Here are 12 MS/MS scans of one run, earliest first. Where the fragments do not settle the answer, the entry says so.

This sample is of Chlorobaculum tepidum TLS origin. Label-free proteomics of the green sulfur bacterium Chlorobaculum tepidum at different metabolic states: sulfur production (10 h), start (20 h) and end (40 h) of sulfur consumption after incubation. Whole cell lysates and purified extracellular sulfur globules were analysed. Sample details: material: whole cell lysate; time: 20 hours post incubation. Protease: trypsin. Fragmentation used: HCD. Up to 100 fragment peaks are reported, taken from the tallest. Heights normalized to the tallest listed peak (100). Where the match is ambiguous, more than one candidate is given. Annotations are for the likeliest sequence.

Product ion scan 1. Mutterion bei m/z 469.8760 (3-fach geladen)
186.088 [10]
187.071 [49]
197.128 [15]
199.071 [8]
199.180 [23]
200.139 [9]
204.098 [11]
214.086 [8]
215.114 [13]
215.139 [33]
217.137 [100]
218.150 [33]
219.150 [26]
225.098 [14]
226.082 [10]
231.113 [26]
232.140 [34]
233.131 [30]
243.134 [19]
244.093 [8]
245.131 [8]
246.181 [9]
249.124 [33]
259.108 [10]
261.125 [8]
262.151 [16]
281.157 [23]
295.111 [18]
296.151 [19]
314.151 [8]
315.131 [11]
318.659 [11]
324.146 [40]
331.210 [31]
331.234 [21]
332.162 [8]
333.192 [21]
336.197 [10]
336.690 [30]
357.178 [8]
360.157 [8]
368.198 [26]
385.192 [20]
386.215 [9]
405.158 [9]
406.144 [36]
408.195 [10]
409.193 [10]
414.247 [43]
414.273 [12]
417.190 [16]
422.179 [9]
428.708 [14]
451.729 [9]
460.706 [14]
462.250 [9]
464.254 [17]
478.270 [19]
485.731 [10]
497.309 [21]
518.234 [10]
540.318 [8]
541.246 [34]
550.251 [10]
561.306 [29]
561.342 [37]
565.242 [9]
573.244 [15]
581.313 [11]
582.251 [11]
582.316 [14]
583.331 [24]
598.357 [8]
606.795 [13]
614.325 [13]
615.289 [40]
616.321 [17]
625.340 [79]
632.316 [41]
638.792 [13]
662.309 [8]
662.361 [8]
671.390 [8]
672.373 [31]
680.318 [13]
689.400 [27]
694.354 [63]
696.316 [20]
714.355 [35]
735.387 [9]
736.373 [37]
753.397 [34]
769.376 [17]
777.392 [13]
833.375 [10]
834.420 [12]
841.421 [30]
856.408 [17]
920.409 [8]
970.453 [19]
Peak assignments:
mz,ion
232.140,y2
331.210,y3
696.316,y5
833.375,y6
417.190,y6(2+)
920.409,y7
460.706,y7(2+)
582.251,y9(2+)
638.792,y10(2+)
245.131,b2
215.114,y2-17
414.247,y4-64
231.113,y4-17(2+)
632.316,y5-64
769.376,y6-64
385.192,y6-64(2+)
856.408,y7-64
428.708,y7-64(2+)
970.453,y8-64
550.251,y9-64(2+)
573.244,y9-18(2+)
606.795,y10-64(2+)
217.137,a2
Proposed peptides:
- MLENSHW(diox)M(ox)VGR	45%
- MLENSH(ox)W(diox)MVGR	30%

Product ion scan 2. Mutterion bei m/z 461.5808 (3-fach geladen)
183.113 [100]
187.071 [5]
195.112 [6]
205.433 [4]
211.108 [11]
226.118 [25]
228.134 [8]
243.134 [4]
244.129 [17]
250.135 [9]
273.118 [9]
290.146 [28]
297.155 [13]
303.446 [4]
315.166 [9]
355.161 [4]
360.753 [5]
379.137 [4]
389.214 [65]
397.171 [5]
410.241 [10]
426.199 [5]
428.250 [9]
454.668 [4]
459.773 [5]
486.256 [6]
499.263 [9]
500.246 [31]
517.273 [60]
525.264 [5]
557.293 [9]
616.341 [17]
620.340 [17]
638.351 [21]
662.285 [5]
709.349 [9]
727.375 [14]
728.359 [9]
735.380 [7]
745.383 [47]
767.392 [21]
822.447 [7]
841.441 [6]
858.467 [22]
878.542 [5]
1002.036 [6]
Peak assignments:
mz,ion
290.146,y2
389.214,y3
195.112,y3(2+)
517.273,y4
616.341,y5
745.383,y6
858.467,y7
211.108,b2
397.171,b4
525.264,b5
638.351,b6
767.392,b7
273.118,y2-17
499.263,y4-18
500.246,y4-17
250.135,y4-18(2+)
727.375,y6-18
728.359,y6-17
841.441,y7-17
620.340,b6-18
183.113,a2
187.071,internal-AD
228.134,internal-VQ
243.134,internal-IE
244.129,internal-DK
315.166,internal-ADK
428.250,internal-ADKI
486.256,internal-DKIE
Proposed peptides:
- (pyro)-EVADKIEVQVDR	65%

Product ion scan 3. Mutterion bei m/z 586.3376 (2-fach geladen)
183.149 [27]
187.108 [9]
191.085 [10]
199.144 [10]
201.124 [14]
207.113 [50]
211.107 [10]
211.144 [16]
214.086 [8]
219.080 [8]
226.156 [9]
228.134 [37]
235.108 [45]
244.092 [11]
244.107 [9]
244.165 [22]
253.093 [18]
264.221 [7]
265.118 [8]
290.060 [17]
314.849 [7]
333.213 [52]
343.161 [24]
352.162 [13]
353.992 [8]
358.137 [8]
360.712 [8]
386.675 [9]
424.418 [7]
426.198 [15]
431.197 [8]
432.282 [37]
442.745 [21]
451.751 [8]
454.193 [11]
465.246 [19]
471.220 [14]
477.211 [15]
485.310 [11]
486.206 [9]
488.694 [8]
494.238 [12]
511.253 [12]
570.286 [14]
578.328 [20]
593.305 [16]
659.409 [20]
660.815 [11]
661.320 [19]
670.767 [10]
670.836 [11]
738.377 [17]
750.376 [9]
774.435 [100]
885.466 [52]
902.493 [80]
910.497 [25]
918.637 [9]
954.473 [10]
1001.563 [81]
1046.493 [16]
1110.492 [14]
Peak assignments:
mz,ion
333.213,y3
432.282,y4
659.409,y6
774.435,y7
902.493,y8
451.751,y8(2+)
1001.563,y9
885.466,y8-17
442.745,y8-18(2+)
343.161,internal-VQN(deam)
358.137,internal-QN(deam)N
471.220,internal-QN(deam)NI
Proposed peptides:
- AVVQN(deam)NIVSVK	98%
Precursor mass error: -0.2 ppm

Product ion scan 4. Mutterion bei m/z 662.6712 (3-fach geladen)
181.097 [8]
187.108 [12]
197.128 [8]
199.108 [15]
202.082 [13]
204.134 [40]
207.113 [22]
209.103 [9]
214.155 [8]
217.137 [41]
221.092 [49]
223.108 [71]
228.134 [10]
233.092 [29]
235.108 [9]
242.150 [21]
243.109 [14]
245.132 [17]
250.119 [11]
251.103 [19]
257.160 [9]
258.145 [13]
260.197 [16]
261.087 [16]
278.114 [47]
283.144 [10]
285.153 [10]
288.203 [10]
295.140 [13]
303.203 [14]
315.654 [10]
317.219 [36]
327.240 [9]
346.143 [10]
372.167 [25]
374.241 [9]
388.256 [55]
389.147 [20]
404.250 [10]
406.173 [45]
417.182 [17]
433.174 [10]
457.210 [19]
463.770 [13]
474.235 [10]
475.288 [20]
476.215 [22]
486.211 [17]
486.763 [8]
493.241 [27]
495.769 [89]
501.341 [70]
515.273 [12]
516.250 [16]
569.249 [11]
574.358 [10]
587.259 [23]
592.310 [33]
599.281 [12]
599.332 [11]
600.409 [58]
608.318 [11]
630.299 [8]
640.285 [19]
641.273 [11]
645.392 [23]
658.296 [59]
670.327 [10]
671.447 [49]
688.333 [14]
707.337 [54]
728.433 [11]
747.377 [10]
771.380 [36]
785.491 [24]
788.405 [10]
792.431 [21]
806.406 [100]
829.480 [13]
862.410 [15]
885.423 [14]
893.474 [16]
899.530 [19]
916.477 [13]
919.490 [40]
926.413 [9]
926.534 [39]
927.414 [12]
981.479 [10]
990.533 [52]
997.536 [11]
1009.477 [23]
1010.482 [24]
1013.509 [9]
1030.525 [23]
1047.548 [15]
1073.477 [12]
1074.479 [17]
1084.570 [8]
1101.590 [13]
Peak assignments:
mz,ion
260.197,y2
317.219,y3
388.256,y4
501.341,y5
600.409,y6
671.447,y7
785.491,y8
899.530,y9
1101.590,y11
608.318,y12(2+)
235.108,b2
372.167,b3
486.211,b4
587.259,b5
658.296,b6
771.380,b7
885.423,b8
997.536,y10-17
1084.570,y11-17
569.249,b5-18
640.285,b6-18
641.273,b6-17
207.113,a2
630.299,a6
242.150,internal-LAG
Proposed peptides:
- YAHNTALNSDNNAVLAGLK	99%
Precursor mass error: -2.5 ppm; Peptide ends: one end was not made by the enzyme

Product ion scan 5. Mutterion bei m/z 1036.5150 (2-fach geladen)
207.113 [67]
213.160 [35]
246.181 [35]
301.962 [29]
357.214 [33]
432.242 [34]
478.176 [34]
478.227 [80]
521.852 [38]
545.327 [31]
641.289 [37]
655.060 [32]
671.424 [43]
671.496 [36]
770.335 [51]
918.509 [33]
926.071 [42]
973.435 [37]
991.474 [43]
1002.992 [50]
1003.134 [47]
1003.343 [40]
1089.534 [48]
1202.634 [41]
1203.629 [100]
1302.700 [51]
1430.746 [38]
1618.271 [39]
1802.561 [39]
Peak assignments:
mz,ion
246.181,y2
432.242,y4
545.327,y5
1089.534,y10
1202.634,y11
1430.746,y13
478.227,b4
641.289,b5
770.335,b6
357.214,y3-18
973.435,y9-17
207.113,a2
213.160,internal-VL
1203.629,y11 13C
Proposed peptides:
- SFKDYEVLVDESNLGEVK picked at isotope +1	90%

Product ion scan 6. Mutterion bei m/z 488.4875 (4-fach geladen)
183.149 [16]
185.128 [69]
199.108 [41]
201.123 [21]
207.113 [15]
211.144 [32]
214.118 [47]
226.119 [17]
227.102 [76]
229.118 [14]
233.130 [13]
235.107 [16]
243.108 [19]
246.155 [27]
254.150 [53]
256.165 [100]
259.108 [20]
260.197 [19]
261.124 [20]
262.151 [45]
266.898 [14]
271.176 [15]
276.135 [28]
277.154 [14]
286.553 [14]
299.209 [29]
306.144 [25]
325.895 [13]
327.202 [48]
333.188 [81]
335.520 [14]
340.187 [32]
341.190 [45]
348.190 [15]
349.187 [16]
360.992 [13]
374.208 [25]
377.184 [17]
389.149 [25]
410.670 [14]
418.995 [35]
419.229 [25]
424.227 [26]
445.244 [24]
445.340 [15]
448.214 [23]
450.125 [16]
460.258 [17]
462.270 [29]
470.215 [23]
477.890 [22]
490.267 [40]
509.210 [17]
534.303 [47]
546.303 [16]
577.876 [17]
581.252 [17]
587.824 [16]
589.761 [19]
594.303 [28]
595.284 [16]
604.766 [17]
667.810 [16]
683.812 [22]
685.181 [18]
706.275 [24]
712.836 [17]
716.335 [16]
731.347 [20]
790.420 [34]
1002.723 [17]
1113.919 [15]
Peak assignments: none
Proposed peptides: unknown

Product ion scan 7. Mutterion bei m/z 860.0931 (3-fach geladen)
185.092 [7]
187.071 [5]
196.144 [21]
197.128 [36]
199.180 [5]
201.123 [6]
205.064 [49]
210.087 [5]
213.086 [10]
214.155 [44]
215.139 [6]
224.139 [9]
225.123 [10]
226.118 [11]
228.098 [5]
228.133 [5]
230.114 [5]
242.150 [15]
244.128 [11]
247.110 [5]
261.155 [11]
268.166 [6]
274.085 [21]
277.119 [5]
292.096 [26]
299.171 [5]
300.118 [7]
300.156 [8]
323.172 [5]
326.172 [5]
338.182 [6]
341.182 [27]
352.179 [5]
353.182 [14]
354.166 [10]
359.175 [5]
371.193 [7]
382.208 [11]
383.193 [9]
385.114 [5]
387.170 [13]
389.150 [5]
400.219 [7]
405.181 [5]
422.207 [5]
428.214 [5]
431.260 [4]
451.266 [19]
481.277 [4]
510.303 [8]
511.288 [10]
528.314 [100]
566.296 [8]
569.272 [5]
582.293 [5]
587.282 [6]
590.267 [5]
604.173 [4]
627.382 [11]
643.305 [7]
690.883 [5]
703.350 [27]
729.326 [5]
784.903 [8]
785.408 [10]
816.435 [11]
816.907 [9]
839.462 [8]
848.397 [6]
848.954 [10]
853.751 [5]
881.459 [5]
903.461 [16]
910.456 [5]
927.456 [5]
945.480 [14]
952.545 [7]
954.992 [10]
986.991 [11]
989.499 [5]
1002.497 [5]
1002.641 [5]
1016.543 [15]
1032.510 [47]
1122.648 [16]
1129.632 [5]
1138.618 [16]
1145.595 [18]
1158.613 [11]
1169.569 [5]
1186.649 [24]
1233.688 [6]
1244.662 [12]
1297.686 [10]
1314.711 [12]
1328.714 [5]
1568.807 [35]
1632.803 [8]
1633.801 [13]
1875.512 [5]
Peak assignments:
mz,ion
338.182,y2
451.266,y3
566.296,y4
703.350,y5
352.179,y5(2+)
816.435,y6
1032.510,y8
1145.595,y9
1244.662,y10
986.991,y17(2+)
242.150,b2
371.193,b3
1632.803,b15
816.907,b15(2+)
1568.807,y14-64
954.992,y17-64(2+)
224.139,b2-18
225.123,b2-17
353.182,b3-18
354.166,b3-17
587.282,b5-18
927.456,b8-18
214.155,a2
853.751,parent-18(3+)
274.085,internal-GSM(ox)-18
292.096,internal-GSM(ox)
300.118,internal-SPD
341.182,internal-PDK
389.150,internal-PGSM(ox)
428.214,internal-SPDK
1633.801,b15 13C
Proposed peptides:
- QIEFSPDKPGSM(ox)VISEIHDLYR picked at isotope +1	90%
- QIEFSPDKP(ox)GSMVISEIHDLYR picked at isotope +1	5%

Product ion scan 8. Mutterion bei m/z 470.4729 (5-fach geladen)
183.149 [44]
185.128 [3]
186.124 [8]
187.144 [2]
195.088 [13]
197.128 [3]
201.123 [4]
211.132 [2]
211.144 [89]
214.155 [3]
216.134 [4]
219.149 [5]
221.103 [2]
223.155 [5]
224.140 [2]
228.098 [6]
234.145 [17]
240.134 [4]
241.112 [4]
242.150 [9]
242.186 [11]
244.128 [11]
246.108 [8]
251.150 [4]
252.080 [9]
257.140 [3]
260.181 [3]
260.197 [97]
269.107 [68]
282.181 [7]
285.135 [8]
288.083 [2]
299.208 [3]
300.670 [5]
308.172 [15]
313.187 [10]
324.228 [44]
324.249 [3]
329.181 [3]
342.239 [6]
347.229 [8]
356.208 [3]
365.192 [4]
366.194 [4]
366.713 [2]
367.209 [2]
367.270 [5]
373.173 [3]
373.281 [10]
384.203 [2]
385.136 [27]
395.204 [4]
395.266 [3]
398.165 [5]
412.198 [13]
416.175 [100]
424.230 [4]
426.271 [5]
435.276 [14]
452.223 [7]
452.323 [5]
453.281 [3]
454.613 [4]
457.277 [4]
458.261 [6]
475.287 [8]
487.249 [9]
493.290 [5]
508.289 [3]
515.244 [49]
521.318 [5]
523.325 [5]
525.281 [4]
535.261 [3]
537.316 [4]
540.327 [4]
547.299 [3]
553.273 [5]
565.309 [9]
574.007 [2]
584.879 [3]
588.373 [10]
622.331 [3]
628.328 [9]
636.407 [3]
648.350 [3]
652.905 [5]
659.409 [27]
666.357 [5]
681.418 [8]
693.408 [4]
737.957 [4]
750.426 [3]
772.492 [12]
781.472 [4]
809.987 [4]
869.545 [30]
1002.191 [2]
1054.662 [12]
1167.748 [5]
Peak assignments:
mz,ion
234.145,y2
347.229,y3
475.287,y4
588.373,y5
659.409,y6
772.492,y7
869.545,y8
435.276,y8(2+)
1054.662,y10
1167.748,y11
652.905,y12(2+)
681.418,y13(2+)
454.613,y13(3+)
737.957,y14(2+)
781.472,y15(2+)
521.318,y15(3+)
809.987,y16(2+)
540.327,y16(3+)
574.007,y17(3+)
269.107,b2
416.175,b3
515.244,b4
628.328,b5
365.192,b6(2+)
216.134,y2-18
457.277,y4-18
458.261,y4-17
426.271,y8-18(2+)
398.165,b3-18
241.112,a2
487.249,a4
183.149,internal-PL-28
185.128,internal-LA
186.124,internal-GK
195.088,internal-GH
201.123,internal-SL
211.144,internal-PL
214.155,internal-IQ-28
223.155,internal-HI-28
228.098,internal-TGS-18
242.150,internal-IQ
246.108,internal-TGS
251.150,internal-HI
257.140,internal-HF-28
282.181,internal-PLA
285.135,internal-HF
299.208,internal-IGK
308.172,internal-LGH
313.187,internal-AIQ
329.181,internal-QLS
384.203,internal-HFV
395.204,internal-SLGH
395.266,internal-PLAI
523.325,internal-PLAIQ
636.407,internal-PLAIQL
Proposed peptides:
- MHFVITGSLGHIGKPLAIQLSK picked at isotope +1	99%

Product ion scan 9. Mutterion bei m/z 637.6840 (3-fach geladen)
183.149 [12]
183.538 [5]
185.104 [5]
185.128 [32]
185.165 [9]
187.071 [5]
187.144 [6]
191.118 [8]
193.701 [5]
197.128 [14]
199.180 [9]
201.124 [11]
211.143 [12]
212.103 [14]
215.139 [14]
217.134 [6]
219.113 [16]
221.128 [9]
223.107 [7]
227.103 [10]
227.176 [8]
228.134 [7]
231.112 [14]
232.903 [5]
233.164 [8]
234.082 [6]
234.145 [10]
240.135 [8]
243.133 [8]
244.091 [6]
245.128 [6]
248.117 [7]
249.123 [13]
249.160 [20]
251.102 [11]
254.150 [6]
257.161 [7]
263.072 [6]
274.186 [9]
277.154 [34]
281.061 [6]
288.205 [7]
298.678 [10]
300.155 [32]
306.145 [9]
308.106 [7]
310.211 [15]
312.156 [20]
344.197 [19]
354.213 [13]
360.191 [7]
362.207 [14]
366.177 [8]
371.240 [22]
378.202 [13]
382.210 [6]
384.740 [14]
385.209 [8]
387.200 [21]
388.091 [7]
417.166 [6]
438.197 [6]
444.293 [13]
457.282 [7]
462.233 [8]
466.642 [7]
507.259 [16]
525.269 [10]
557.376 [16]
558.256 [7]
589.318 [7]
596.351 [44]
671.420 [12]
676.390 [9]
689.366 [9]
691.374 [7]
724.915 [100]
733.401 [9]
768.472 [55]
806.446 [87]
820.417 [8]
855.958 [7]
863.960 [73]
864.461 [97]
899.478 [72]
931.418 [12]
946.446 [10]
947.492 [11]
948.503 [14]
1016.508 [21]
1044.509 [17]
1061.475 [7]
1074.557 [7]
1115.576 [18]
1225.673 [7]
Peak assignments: none
Proposed peptides: no confident match

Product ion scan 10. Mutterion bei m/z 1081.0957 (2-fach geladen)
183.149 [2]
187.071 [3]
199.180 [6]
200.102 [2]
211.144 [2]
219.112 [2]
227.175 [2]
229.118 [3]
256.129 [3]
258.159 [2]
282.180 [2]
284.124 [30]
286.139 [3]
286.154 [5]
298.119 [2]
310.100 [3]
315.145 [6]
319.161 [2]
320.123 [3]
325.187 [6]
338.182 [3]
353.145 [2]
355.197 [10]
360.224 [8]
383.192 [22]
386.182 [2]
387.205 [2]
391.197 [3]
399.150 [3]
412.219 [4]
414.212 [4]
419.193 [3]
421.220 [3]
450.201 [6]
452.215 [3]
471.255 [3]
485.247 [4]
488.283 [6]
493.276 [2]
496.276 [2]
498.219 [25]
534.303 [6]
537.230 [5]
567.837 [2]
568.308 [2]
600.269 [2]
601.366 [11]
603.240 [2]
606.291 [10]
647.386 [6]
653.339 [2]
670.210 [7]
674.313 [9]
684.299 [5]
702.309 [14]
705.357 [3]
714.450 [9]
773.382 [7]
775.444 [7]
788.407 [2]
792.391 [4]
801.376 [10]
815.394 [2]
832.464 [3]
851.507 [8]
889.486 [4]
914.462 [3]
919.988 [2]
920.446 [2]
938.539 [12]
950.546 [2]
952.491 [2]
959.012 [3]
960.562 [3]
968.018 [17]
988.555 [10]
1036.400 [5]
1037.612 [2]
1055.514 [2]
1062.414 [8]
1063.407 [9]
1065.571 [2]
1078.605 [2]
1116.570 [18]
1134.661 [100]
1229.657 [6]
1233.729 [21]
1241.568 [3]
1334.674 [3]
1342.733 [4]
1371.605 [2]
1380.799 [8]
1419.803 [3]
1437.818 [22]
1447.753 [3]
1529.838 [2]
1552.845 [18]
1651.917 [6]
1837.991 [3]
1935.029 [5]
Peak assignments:
mz,ion
360.224,y4
488.283,y5
601.366,y6
714.450,y7
851.507,y8
938.539,y9
1037.612,y10
1134.661,y11
567.837,y11(2+)
1233.729,y12
1380.799,y13
1437.818,y14
1552.845,y15
1651.917,y16
1837.991,y18
1935.029,y19
968.018,y19(2+)
227.175,b2
1447.753,b14
471.255,y5-17
1419.803,y14-18
959.012,y19-18(2+)
199.180,a2
183.149,internal-LP-28
187.071,internal-GE
211.144,internal-LP
229.118,internal-EV
284.124,internal-PGE
286.139,internal-GEV
320.123,internal-DGF
338.182,internal-SHL
383.192,internal-PGEV
419.193,internal-VDGF
421.220,internal-PVSH
498.219,internal-PGEVD
534.303,internal-PVSHL
647.386,internal-PVSHLL
Proposed peptides:
- ILPGEVDGFVPVSHLLQGGVK	90%
Precursor mass error: -8.1 ppm; Peptide ends: one end was not made by the enzyme

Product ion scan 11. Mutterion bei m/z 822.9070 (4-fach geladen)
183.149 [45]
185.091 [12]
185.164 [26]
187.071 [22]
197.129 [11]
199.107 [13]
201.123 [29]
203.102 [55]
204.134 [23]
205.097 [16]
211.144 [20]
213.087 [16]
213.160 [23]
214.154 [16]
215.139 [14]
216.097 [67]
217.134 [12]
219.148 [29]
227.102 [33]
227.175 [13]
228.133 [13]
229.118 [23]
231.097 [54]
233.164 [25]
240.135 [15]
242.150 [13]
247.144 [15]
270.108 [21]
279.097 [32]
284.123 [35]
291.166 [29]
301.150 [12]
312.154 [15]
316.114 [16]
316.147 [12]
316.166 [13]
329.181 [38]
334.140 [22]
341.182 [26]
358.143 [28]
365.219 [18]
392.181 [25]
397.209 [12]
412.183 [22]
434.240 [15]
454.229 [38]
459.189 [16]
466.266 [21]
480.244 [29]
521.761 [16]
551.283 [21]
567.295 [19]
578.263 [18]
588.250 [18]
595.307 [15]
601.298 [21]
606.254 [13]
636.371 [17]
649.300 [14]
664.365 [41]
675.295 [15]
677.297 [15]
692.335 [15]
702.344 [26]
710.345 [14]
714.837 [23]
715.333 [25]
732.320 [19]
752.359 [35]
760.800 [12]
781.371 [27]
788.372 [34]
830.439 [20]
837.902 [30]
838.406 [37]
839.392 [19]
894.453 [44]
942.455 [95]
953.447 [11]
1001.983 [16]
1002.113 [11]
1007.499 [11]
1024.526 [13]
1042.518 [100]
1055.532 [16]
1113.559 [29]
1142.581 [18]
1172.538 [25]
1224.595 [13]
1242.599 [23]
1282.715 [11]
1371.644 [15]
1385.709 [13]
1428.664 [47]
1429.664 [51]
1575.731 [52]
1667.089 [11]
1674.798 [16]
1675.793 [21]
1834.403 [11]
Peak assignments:
mz,ion
204.134,y2
291.166,y3
454.229,y4
601.298,y5
301.150,y5(2+)
702.344,y6
830.439,y7
1042.518,y9
521.761,y9(2+)
1113.559,y10
1242.599,y11
1371.644,y12
1428.664,y13
714.837,y13(2+)
1575.731,y14
788.372,y14(2+)
1674.798,y15
837.902,y15(2+)
1001.983,y18(2+)
231.097,b2
595.307,b6
781.371,b8
894.453,b9
1172.538,b11
1224.595,y11-18
213.087,b2-18
480.244,b5-18
203.102,a2
270.108,internal-GPD
284.123,internal-PDA
316.114,internal-GEE
316.147,internal-DIS
329.181,internal-ISQ
334.140,internal-FGE
341.182,internal-PDK
365.219,internal-PIGP
392.181,internal-LYD
397.209,internal-EPIG
412.183,internal-TFY
551.283,internal-PIGPDA
675.295,internal-PDALYD
752.359,internal-PDKTFY
715.333,y13(2+) 13C
838.406,y15(2+) 13C
1429.664,y13 13C
1675.793,y15 13C
Proposed peptides:
- TEPIGPDALYDISQIVFGEEAPDKTFYSGK picked at isotope +1	99%

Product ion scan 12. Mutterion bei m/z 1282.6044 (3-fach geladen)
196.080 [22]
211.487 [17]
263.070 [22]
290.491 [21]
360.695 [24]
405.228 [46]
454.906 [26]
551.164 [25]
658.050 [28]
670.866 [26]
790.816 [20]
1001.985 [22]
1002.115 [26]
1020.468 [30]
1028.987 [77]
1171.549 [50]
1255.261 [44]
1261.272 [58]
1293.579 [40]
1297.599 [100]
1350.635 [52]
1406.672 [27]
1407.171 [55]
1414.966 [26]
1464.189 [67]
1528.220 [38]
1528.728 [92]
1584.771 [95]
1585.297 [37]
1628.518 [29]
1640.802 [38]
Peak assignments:
mz,ion
405.228,y3
1297.599,y11
1028.987,y17(2+)
1171.549,y20(2+)
1293.579,y22(2+)
1406.672,y24(2+)
1464.189,y25(2+)
1528.220,y26(2+)
1584.771,y27(2+)
263.070,b2
1020.468,y17-17(2+)
1407.171,y24(2+) 13C
1528.728,y26(2+) 13C
Proposed peptides:
- DM(ox)TGQQIKDILEDVADNLFNRDPFYQQGGDMVR picked at isotope +1	90%